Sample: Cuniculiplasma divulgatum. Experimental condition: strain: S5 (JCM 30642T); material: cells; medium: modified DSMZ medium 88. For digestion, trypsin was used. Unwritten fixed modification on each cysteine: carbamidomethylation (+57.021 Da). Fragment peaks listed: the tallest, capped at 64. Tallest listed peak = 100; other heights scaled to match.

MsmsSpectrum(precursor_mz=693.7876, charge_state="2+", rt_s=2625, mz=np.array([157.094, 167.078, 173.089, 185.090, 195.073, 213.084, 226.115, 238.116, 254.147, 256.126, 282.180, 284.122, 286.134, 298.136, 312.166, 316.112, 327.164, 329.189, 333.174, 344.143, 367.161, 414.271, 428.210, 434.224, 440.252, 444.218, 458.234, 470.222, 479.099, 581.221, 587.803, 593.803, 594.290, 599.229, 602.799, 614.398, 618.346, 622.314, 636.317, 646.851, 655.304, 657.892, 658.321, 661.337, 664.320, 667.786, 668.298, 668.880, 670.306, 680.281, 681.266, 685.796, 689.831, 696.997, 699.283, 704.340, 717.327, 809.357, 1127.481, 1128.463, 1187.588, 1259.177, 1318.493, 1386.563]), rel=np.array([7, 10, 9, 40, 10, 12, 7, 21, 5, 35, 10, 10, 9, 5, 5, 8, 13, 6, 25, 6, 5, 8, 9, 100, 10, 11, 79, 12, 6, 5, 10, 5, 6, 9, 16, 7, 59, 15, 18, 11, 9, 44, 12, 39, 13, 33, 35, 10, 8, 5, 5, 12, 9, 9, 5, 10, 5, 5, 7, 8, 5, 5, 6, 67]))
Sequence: MQTNENDFEMK
Certainty: 60%
Competing matches: none found
Assignments:
y9 1127.48
p 1386.56